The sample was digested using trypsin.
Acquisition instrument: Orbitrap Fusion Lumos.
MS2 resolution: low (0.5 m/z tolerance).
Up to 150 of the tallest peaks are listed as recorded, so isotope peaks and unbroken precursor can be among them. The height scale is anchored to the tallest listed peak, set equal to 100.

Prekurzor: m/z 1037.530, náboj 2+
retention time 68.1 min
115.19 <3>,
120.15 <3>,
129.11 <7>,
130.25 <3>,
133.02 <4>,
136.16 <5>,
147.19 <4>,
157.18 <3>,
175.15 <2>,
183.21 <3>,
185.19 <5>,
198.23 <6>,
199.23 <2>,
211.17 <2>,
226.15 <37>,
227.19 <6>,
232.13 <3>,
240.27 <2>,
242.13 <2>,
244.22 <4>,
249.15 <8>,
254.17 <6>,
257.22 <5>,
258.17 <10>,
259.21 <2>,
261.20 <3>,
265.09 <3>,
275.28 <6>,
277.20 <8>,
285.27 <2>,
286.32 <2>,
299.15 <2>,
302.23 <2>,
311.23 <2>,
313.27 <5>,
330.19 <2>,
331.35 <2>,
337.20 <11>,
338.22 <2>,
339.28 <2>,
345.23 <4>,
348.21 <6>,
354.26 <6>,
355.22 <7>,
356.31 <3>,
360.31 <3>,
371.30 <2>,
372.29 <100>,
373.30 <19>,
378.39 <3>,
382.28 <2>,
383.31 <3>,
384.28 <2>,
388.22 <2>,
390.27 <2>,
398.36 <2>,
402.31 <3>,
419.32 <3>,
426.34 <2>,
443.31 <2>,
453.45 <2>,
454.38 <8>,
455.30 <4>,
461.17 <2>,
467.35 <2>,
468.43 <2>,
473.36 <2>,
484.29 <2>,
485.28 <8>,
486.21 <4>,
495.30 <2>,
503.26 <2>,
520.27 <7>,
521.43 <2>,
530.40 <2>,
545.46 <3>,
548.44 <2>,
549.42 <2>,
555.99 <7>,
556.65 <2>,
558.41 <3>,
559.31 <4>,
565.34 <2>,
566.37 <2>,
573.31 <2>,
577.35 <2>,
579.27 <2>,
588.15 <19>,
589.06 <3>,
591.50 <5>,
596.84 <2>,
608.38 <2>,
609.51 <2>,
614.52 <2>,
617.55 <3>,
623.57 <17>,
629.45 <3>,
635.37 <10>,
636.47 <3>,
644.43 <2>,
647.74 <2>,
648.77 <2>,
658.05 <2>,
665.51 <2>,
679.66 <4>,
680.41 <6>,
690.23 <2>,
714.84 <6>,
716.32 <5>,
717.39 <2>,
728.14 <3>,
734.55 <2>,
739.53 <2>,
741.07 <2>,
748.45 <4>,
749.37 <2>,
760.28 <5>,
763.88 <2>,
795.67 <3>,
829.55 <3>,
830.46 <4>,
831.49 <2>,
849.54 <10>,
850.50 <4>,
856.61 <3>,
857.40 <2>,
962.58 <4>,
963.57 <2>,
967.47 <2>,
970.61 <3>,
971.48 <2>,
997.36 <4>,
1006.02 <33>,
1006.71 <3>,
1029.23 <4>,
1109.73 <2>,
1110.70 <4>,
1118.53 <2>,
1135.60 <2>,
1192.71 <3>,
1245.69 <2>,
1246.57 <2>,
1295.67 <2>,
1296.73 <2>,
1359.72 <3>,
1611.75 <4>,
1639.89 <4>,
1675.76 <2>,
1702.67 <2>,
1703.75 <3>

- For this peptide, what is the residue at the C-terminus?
  Lysine, written K.

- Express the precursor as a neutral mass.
  2073.045 Da, the result of (m/z minus 1.00728) times 2.

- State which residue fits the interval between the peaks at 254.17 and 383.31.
  Gap 129.14: glutamate (E), residue mass 129.04.

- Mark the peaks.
  147.19 is y1; 275.28 is y2; 372.29 is y3; 485.28 is y4; 716.32 is y6; 829.55 is y7; 254.17 is b2; 383.31 is b3; 629.45 is b5; 856.61 is b8; 970.61 is b10; 588.15 is b12++; 1245.69 is b13; 623.57 is b13++; 257.22 is y2-H2O; 258.17 is y2-NH3; 354.26 is y3-H2O; 467.35 is y4-H2O; 226.15 is a2; 454.38 is a4; 120.15 is F immonium; 373.30 is y3 13C; 717.39 is y6 13C; 971.48 is b10 13C

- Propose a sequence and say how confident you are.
  RPEVM[+15.9949]GGLGGFGALC[+57.0215]ALPQK - very high

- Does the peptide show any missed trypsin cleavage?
  The peptide contains none.

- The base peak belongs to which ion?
  Peak at m/z 372.29, assigned y3: the last 3 residues (PQK), charge 1+.

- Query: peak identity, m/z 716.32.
  The identity of the m/z 716.32 peak is y6: the last 6 residues (CALPQK), charge 1+.

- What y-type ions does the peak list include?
  y1, y2, y3, y4, y6 and y7.